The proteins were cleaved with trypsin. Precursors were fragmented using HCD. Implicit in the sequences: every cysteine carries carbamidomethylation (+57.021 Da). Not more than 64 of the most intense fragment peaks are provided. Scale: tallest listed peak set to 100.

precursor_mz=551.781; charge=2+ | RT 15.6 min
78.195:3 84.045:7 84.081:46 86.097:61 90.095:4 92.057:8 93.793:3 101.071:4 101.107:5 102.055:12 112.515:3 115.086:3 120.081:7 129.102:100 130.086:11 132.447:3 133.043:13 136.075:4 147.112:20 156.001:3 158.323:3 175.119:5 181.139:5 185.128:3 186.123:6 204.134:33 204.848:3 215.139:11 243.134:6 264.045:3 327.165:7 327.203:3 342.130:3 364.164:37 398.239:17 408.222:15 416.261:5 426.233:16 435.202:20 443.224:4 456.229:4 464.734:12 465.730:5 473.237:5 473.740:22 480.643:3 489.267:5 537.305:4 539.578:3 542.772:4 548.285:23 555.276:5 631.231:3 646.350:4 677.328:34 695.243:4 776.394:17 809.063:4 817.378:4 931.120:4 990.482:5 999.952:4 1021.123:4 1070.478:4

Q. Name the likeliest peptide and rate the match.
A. [-17.0265]-QSKVELACGK [0.99]

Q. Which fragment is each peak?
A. 84.045 -> a1; 84.081 -> immonium K-17; 86.097 -> immonium L/I; 101.071 -> immonium Q; 101.107 -> immonium K; 102.055 -> immonium E; 129.102 -> y1-18; 130.086 -> y1-17; 133.043 -> immonium C(cam); 147.112 -> y1; 185.128 -> int LA; 186.123 -> y2-18; 204.134 -> y2; 215.139 -> int EL-28; 243.134 -> int EL; 327.165 -> b3; 364.164 -> y3; 398.239 -> a4; 408.222 -> b4-18; 426.233 -> b4; 435.202 -> y4; 542.772 -> parent-18^2; 548.285 -> y5; 555.276 -> b5; 677.328 -> y6; 776.394 -> y7

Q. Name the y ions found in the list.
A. y1, y2, y3, y4, y5, y6 and y7.

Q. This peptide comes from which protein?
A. N-acetylglucosamine-1-phosphotransferase subunit gamma (GNPTG, Q9UJJ9), residues 135 to 144.

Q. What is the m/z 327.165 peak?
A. m/z: 327.165 | Ion: b3 | Description: the first 3 residues (QSK), charge 1+